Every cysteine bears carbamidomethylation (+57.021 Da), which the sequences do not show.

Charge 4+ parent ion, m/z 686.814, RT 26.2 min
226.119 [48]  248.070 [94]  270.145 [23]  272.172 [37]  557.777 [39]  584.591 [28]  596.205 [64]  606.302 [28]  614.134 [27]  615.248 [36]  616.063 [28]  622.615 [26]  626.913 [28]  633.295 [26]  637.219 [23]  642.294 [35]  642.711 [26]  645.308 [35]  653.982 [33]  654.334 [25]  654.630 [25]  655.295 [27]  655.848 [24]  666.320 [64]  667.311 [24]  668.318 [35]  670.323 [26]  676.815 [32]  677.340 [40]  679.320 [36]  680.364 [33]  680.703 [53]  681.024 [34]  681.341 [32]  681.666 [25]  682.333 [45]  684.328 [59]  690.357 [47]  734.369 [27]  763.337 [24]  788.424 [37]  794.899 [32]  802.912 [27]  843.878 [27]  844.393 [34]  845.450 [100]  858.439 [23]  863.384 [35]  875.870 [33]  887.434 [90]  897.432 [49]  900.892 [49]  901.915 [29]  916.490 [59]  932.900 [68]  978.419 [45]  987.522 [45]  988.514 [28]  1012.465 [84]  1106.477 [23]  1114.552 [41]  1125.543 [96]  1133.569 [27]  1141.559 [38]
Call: VVSHSSSPVGGPEGERQGAICDSEM[Oxidation]R
Match confidence: low
Observed mass: 2743.227 Da
Matched peaks: [(655.30, "y18(3+)"), (666.32, "b7-H2O"), (684.33, "b7"), (843.88, "y15-CH4SO(2+)"), (875.87, "y15(2+)"), (932.90, "y17(2+)")]
Probably co-isolated: SCLDYQTQETK (2+), giving b2 248.07, y6 734.37, y7 897.43, y8 1012.47, y9 1125.54

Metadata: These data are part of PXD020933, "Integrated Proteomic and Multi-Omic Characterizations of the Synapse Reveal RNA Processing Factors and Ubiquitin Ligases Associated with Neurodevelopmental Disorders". Species in the dataset: Homo sapiens and Mus musculus. PSD fractionation (sucrose/Triton/deoxycholate) or antibody immunoprecipitation from cortex lysate; SDS-PAGE, gel slices trypsin-digested, peptides extracted, stage-tip desalting; nanoLC (EASY-nLC1200) on Q Exactive Plus Orbitrap. Sample conditions: strain: hiPSC-derived induced neurons; material: induced neurons; time: 3 weeks; extract: postsynaptic density fraction. Protein digestion was performed with trypsin. The method of fragmentation was HCD.